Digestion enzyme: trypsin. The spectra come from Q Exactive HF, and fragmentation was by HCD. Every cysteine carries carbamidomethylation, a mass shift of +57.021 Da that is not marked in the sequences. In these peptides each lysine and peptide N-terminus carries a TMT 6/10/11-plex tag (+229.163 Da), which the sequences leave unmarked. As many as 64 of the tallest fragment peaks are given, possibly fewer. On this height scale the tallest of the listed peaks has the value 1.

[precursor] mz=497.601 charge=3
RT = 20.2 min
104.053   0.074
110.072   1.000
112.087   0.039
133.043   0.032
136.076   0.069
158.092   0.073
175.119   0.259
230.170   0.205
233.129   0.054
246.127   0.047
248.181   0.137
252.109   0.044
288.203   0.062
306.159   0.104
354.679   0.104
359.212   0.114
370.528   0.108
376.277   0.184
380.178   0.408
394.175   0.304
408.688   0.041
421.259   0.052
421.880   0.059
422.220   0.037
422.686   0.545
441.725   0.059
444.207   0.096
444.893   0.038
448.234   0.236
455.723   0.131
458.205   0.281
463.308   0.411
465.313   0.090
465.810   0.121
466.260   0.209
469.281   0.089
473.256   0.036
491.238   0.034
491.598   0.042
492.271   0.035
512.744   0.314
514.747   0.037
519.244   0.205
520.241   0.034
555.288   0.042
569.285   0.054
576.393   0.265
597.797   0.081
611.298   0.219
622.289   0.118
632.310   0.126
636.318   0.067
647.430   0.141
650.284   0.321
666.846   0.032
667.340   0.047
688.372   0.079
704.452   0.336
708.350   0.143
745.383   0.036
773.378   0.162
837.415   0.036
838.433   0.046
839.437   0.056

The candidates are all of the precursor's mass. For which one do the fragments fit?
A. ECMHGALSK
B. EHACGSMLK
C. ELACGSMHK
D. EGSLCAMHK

Answer: A (ECMHGALSK).

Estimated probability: 0.99
Assigned peaks:
110.072,immonium H
422.686,b5^2
463.308,y2
704.452,y5
650.284,b3
394.175,b4^2
458.205,b6^2
576.393,y3
230.170,intact tag
519.244,b2
376.277,y1
647.430,y4
622.289,a3
359.212,b1
104.053,immonium M
421.259,y6^2
491.598,precursor-18^3
514.747,b7^2
133.043,immonium C(cam)